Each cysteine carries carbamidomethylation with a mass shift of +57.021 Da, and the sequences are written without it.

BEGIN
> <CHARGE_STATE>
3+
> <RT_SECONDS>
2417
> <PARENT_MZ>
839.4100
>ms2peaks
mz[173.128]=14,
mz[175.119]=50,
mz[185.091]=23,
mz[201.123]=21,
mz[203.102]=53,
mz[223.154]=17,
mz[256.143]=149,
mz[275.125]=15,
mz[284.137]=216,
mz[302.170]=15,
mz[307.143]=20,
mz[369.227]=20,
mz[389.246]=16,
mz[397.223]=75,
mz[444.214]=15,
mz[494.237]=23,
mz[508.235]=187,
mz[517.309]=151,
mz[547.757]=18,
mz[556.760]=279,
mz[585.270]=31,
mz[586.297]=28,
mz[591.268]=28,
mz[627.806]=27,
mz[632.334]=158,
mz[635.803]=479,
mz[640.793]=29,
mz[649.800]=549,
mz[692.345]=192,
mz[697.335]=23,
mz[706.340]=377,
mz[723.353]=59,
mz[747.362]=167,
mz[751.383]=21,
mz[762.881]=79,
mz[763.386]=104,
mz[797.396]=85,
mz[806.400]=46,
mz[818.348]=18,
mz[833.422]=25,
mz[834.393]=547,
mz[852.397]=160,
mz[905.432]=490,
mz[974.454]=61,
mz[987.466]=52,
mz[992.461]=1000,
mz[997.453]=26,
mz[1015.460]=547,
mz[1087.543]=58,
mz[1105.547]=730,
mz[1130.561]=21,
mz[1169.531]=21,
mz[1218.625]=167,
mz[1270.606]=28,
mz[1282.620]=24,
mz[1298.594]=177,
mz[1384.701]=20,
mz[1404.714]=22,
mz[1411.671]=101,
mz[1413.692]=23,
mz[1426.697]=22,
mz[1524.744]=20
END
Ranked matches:
1. TTVFHHEYPWILSASDDQTIR: 99%
Modified residues: none | Elemental formula: C114H166N30O35 | Error: -2.0 ppm | Backbone bonds with an ion: 17 of 20 | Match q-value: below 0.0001 | Protein match: Coatomer subunit alpha (NEZAVI_LOCUS3146, A0A9P0H3A2) | Location: 98-118 | Taxon: Nezara viridula | Precursor neutral mass: 2515.208 Da | Stretches of unproven order: F4-H5, T19-I20
Peaks accounted for: internal-TV-CO at 173.13; y1 at 175.12; b2-H2O at 185.09; internal-TV at 201.12; b2 at 203.10; internal-PW-CO at 256.14; internal-HH at 275.13; internal-PW at 284.14; b3 at 302.17; y3 at 389.25; internal-PWI at 397.22; y8-H2O++ at 444.21; b8++ at 508.24; y4 at 517.31; b9-H2O++ at 547.76; b9++ at 556.76; b5 at 586.30; y5 at 632.33; b10-H2O++ at 640.79; b10++ at 649.80; b11-H2O++ at 697.34; b11++ at 706.34; b6 at 723.35; y6 at 747.36; y13++ at 751.38; b12++ at 762.88; b12++ isotope at 763.39; b13-H2O++ at 797.40; b13++ at 806.40; y7 at 834.39; b7 at 852.40; y8 at 905.43; y9-H2O at 974.45; a8 at 987.47; y9 at 992.46; b8-H2O at 997.45; b8 at 1015.46; y10-H2O at 1087.54; y10 at 1105.55; y11 at 1218.63; b10 at 1298.59; y12 at 1404.71; b11 at 1411.67; b12 at 1524.74

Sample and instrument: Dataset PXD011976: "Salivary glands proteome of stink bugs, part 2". The origin of the sample is Nezara viridula. The sample: material: salivary glands; sex and stage: mature female; extract: soluble protein extract, trypsin digest. Proteolysis: trypsin. The mass spectrometer used for acquisition was Q Exactive Plus.